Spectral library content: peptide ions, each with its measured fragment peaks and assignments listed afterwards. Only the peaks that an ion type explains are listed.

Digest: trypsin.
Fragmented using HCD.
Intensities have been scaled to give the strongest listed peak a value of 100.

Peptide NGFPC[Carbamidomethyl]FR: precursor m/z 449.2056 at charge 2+
70.066 36 imm. P
87.056 14 a1
112.087 3 imm. R-17
120.081 100 imm. F
133.043 1 imm. C(cam)
144.077 24 a2
155.045 2 b2-17
158.092 3 y1-17
172.072 41 b2
175.119 15 y1
230.095 7 int. PC[Carbamidomethyl]-28
258.091 16 int. PC[Carbamidomethyl]
280.112 3 int. C[Carbamidomethyl]F-28
290.138 15 y4(2+)
301.129 2 b3-18
302.113 9 b3-17
305.160 4 y2-17
308.107 2 int. C[Carbamidomethyl]F
319.140 13 b3
322.187 9 y2
405.159 3 int. FPC[Carbamidomethyl]
465.192 4 y3-17
482.217 12 y3
562.244 8 y4-17
579.270 62 y4
726.340 4 y5
783.361 3 y6
Probability: 99%

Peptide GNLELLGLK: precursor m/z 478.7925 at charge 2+
84.045 8 imm. E-18
84.081 12 imm. K-17
86.097 100 imm. L/I
87.056 4 imm. N
102.055 10 imm. E
129.102 16 y1-18
130.086 10 y1-17
143.118 6 int. LG-28
144.077 3 a2
147.113 23 y1
155.045 14 b2-17
171.113 3 int. LG
172.071 28 b2
199.180 4 int. LL-28
200.139 5 int. NL-28
215.139 6 int. LE-28
227.175 3 int. LL
228.134 5 int. NL
243.134 9 int. LE
260.197 6 y2
268.129 2 b3-17
284.197 10 int. LLG
285.156 2 b3
317.218 18 y3
338.208 3 int. LEL-18
356.218 3 int. LEL
413.238 3 int. ELLG
430.302 9 y4
543.386 10 y5
654.416 3 y6-18
672.429 7 y6
785.512 2 y7
Probability: 99%

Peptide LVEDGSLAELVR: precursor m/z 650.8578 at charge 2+
102.055 34 imm. E
112.087 14 imm. R-17
158.092 17 y1-17
175.119 100 y1
185.165 96 a2
213.159 25 b2
387.271 10 y3
587.353 14 y5
700.437 10 y6
844.491 26 y8
959.519 16 y9
1088.557 26 y10
Probability: 99%

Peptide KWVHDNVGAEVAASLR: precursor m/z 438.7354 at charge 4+
158.092 27 b2(2+)
159.091 14 imm. W
175.119 100 y1
230.113 34 int. AAS
271.176 18 y2-17
288.203 17 y2
375.235 48 y3
390.692 18 b6(2+)
428.262 7 y4-18
446.273 73 y4
468.738 16 b8(2+)
504.259 12 b9(2+)
517.310 62 y5
780.375 9 b6
1007.507 9 b9
Probability: 99%

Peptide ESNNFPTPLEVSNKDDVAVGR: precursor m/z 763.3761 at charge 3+
158.092 30 y1-17
175.119 100 y1
199.071 59 b2-18
228.134 22 int. AVG
232.141 35 y2
313.114 21 b3-18
340.187 73 int. PLE
402.245 42 y4
427.158 19 b4-18
439.255 19 int. PLEV
501.313 51 y5
616.341 45 y6
731.371 28 y7
749.897 45 y14(2+)
859.454 20 y8
973.506 22 y9
1060.533 67 y10
1159.610 38 y11
1288.651 27 y12
1498.777 20 y14
Probability: 99%